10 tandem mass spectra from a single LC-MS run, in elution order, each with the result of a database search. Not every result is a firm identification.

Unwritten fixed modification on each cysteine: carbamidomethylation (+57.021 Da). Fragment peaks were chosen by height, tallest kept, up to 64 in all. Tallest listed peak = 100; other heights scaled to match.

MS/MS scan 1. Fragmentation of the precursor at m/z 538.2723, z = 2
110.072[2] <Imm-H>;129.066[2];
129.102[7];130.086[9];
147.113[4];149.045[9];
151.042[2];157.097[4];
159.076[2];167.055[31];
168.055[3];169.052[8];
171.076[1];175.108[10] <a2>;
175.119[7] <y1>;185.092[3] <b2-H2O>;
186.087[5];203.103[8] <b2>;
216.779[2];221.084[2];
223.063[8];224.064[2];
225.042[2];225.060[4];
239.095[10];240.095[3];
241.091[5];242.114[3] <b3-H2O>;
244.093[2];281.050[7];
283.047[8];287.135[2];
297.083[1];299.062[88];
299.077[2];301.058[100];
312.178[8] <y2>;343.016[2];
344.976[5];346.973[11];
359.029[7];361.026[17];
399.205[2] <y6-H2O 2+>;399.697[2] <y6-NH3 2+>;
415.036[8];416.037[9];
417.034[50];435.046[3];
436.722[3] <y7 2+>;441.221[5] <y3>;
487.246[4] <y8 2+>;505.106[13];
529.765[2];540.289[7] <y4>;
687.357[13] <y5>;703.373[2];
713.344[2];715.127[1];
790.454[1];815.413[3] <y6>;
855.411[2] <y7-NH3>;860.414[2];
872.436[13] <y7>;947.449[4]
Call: TTGQFVEHR with an M+1 precursor (prob. 99%)
PTMs: none
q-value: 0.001
Residues the ladder does not order: none

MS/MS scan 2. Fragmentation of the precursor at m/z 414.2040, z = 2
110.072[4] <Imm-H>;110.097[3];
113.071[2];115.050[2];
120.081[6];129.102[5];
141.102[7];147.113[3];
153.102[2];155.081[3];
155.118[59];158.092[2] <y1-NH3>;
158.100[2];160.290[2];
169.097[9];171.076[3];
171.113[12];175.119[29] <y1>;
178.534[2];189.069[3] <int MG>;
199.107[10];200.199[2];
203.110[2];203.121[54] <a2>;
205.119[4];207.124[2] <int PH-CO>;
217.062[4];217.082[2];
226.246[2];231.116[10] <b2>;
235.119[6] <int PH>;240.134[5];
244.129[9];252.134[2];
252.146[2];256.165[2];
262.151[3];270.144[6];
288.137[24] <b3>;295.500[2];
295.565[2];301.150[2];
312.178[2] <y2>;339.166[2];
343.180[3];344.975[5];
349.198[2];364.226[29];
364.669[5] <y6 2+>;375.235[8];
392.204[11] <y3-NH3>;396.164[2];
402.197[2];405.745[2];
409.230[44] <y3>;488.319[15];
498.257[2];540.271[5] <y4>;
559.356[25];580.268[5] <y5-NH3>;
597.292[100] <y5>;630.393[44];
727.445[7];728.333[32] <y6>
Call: VMGMPHR (prob. 99%)
PTMs: none
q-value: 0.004
Specificity: one end was not made by the enzyme
Residues the ladder does not order: none

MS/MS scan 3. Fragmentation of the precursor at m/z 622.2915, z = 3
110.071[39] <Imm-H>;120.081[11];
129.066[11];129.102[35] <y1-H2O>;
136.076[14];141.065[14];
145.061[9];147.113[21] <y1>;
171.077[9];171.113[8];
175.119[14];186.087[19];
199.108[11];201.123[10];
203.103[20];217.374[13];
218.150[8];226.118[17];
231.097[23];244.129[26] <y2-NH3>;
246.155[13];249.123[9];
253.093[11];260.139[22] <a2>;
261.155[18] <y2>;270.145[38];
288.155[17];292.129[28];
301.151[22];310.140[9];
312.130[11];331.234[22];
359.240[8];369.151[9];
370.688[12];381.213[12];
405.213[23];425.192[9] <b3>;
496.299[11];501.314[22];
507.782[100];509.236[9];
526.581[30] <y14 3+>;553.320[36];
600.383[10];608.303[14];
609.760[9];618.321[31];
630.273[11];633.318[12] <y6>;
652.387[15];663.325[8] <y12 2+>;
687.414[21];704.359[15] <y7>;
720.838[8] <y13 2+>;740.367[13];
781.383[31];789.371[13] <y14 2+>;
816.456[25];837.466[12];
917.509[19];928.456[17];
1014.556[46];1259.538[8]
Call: TWHN[Deamidated]NIEQHASEGVNK (prob. 70%); alternatively TWHNN[Deamidated]IEQHASEGVNK (prob. 15%); alternatively none of these (prob. 15%)
The peaks do not settle the modification site.

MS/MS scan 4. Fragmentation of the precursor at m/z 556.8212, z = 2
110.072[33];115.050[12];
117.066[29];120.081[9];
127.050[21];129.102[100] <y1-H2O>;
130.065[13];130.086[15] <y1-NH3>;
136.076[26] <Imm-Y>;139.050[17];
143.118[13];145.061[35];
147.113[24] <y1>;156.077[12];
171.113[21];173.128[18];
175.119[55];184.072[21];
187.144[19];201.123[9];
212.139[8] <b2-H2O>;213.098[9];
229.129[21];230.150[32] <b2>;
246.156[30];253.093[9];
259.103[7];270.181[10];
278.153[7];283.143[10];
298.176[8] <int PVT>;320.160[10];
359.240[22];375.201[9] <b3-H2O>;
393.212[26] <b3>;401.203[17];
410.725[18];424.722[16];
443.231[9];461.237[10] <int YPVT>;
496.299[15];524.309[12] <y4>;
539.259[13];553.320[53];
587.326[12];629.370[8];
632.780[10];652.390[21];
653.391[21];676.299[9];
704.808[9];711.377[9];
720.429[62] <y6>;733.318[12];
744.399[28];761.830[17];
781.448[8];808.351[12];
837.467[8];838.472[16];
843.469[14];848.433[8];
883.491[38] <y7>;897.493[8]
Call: TKYPVTYLK (prob. 98%)
PTMs: none
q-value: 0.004
Specificity: one end was not made by the enzyme
Residues the ladder does not order: T1-K2, P4-V5, T6-L8

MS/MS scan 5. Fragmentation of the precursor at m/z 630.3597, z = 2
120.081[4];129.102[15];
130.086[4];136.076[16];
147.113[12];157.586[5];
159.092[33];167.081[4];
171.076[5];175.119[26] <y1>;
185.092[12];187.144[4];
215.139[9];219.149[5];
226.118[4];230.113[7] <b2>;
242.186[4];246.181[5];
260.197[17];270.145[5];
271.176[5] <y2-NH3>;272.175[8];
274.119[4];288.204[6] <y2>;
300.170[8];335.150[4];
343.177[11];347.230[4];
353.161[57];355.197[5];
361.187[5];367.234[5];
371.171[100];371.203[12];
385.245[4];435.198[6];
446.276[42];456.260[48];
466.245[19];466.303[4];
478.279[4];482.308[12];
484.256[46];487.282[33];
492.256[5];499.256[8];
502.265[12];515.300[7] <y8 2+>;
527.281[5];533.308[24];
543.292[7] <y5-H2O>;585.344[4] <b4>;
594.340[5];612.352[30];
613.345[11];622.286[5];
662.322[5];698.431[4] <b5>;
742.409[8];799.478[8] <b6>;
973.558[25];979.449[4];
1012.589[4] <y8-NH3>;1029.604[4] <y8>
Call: TQLK[GG]LTGDLR with an M+1 precursor (prob. 40%); alternatively none of these (prob. 60%)

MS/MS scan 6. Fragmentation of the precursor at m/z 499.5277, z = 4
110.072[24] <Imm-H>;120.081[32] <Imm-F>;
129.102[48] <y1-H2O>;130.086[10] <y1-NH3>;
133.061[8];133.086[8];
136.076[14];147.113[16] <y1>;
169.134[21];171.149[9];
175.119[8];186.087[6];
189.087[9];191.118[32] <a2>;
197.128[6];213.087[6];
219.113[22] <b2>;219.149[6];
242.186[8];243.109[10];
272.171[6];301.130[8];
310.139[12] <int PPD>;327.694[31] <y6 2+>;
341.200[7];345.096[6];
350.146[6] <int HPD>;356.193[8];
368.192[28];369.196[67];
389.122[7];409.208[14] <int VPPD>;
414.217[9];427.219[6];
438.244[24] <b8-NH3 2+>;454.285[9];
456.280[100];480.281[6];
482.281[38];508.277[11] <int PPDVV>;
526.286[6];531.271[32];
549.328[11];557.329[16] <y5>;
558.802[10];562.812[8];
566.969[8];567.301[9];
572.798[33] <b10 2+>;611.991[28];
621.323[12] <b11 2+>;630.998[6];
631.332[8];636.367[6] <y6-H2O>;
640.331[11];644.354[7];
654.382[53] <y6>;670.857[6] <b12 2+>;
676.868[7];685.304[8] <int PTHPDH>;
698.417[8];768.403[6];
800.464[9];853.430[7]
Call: AFLKPTHPDHPVPPDVVK with an M+1 precursor (prob. 90%)
PTMs: none
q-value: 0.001
Residues the ladder does not order: A1-F2, L3-H10, P14-V17

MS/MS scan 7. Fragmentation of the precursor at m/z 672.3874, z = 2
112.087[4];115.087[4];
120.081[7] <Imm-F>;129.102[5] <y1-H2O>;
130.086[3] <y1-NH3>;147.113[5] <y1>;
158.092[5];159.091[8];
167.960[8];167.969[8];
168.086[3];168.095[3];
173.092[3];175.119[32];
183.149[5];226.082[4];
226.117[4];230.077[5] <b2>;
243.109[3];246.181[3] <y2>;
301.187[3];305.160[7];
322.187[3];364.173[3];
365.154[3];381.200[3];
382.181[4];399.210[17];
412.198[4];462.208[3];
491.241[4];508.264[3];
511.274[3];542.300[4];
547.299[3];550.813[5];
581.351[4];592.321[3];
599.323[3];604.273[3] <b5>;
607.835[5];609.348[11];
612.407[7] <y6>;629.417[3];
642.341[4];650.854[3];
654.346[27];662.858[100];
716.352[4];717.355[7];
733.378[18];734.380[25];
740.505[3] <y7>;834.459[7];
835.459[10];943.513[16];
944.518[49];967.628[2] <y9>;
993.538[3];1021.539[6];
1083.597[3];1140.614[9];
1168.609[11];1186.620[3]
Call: N[Deamidated]NFNLKPGVIVK (prob. 40%); alternatively NN[Deamidated]FNLKPGVIVK (prob. 30%); alternatively none of these (prob. 30%)
The peaks do not settle the modification site.

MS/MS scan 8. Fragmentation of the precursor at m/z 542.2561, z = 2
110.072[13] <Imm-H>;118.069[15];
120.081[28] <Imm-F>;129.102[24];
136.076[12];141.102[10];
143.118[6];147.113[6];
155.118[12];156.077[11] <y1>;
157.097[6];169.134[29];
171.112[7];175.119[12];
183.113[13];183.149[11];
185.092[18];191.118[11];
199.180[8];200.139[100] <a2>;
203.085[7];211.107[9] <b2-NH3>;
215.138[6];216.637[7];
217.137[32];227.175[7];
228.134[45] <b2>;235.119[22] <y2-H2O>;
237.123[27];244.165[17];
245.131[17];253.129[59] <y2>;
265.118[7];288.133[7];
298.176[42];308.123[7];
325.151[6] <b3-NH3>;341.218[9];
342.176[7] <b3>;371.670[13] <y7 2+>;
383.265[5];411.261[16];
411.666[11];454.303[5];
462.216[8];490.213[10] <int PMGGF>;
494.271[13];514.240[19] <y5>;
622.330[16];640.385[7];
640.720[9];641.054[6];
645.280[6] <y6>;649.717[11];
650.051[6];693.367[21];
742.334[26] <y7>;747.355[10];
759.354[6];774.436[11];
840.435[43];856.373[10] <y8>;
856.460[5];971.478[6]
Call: NINPMGGFPH (prob. 99%)
PTMs: none
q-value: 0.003
Specificity: one end was not made by the enzyme
Residues the ladder does not order: N1-I2, G6-F8

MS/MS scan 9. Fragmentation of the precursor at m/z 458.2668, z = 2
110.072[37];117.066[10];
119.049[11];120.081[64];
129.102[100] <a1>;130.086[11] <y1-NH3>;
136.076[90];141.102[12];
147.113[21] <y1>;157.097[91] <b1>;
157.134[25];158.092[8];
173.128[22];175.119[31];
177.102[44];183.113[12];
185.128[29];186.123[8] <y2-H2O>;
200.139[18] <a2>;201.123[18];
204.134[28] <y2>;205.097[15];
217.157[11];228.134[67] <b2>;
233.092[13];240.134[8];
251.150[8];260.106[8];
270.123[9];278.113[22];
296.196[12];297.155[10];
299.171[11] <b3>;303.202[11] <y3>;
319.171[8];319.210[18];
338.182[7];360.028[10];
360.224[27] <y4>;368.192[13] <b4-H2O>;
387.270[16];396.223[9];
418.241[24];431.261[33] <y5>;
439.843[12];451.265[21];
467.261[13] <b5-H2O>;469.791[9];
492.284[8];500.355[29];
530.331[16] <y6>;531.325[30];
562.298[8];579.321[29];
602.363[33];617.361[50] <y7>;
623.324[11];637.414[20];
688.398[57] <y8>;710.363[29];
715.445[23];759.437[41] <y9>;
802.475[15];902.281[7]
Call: [Carbamyl]-LAASVAGVGK (prob. 90%)
PTMs: carbamylation on the N-terminus
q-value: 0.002
Residues the ladder does not order: none

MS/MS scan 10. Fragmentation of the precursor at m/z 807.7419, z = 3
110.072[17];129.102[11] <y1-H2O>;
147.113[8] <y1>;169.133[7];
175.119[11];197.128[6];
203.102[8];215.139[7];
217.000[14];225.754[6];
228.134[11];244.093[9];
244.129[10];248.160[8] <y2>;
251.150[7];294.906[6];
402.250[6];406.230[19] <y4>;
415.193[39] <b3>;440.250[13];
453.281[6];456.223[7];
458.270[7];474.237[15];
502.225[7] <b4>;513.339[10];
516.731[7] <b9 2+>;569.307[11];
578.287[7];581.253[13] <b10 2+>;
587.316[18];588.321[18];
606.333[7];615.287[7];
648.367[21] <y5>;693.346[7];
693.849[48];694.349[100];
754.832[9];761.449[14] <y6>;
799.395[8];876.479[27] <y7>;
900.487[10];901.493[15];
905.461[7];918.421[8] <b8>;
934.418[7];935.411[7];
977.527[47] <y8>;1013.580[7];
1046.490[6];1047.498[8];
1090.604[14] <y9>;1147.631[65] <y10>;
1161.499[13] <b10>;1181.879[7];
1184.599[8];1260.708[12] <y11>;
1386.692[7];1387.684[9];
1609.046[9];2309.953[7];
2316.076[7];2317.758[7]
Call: DGK[GG]STSDLNELGLTDIK[GG]SATK (prob. 90%)
PTMs: a diglycine remnant of ubiquitin on K3 and a diglycine remnant of ubiquitin on K17
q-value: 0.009
Residues the ladder does not order: D1-K3, T5-L8, S18-A19

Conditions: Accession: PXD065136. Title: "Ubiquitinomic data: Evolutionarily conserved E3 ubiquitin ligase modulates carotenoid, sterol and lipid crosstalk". The sample was obtained from Phaffia rhodozyma. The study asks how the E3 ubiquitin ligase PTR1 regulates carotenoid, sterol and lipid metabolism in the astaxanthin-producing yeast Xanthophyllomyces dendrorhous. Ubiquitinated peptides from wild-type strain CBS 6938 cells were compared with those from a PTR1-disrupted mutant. Recorded for this sample: strain: CBS 6938; genotype: wild type; material: cells; time: 12 h culture; extract: K-ε-GG ubiquitin remnant peptide enrichment. Proteolytic enzyme: trypsin. Acquisition details: instrument Q Exactive HF-X, fragmentation HCD.